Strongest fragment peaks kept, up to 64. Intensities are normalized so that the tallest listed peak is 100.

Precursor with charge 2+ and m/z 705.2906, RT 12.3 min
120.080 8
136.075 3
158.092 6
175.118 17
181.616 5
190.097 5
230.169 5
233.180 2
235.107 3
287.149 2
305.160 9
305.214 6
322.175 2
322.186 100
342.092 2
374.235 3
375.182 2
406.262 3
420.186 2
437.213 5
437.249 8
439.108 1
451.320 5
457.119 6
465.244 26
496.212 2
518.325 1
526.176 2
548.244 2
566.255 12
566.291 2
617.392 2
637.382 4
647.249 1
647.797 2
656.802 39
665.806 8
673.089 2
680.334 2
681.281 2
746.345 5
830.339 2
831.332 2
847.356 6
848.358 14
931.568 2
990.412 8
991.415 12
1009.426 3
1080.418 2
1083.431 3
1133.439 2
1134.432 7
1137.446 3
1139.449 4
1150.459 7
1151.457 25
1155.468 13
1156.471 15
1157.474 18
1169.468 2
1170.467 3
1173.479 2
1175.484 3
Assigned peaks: y1 +R at 175.118; y2 +F at 322.186; y3 +D at 437.213; y4 +E at 566.255; y5 +D at 681.281; b1 +(+304.21)-C(+57.02) at 465.244; y1-NH3 at 158.092; y2-NH3 at 305.160; y3-NH3 at 420.186; y4-H2O at 548.244; y7-H3PO4 at 847.356; b4-H3PO4 at 746.345; b6-H3PO4 at 990.412; a1 at 437.249; imm F at 120.080; intact tag at 305.214
Hits: {"(+304.21)-C(+57.02)PS(+79.97)DEDFR": "high"}
Mods: a TMTpro tag on the N-terminus, carbamidomethylation on C1 and phosphorylation on S3; Share of listed intensity explained: 46%; Precursor neutral mass: 1408.567 Da; Stretches of unproven order: P2-S3

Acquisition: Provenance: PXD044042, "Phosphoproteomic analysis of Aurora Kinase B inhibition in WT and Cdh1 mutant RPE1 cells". The sample material stems from Homo sapiens. The sample: strain: RPE1; material: cells; tmt mix: wild type and Cdh1 mutant, barasertib and untreated. The peptides result from digestion with trypsin. The instrument in this experiment was Orbitrap Eclipse; ions were fragmented by HCD.